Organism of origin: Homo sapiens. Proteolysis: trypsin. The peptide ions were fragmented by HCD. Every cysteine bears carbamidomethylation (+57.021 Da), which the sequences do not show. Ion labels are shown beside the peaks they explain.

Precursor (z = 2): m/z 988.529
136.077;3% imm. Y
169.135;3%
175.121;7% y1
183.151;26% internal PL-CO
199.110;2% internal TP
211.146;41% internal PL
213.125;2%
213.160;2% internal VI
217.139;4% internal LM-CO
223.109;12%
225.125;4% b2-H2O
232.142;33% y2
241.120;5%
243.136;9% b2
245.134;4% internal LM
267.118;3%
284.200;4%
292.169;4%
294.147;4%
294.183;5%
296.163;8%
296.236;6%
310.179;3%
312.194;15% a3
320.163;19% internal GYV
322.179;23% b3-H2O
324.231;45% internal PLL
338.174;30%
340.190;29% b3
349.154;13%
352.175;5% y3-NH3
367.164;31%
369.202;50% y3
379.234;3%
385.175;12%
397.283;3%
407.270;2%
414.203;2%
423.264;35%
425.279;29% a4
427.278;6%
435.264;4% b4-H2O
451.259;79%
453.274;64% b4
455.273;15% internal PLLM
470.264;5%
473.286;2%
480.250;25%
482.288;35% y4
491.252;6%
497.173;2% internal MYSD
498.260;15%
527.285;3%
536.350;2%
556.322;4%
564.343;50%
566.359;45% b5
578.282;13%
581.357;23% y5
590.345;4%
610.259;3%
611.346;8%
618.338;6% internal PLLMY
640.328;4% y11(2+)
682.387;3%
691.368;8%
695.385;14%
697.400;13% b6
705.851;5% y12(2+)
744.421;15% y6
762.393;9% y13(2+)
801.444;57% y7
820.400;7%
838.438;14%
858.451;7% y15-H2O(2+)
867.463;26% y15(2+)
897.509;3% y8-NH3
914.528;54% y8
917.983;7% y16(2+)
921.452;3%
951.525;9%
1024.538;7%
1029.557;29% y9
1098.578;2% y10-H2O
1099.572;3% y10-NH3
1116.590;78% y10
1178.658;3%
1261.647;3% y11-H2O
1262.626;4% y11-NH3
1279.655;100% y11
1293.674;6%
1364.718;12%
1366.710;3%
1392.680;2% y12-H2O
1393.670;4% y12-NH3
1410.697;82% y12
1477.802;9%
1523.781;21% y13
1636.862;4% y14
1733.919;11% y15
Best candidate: (ac)-VTPLLMYSDLGYVIHGR
Match probability: 0.99
Formula: C91H142N22O25S
Calculated monoisotopic mass: 1975.0237 Da
Matched intensity: 68%
Cleavages seen: 16 of 16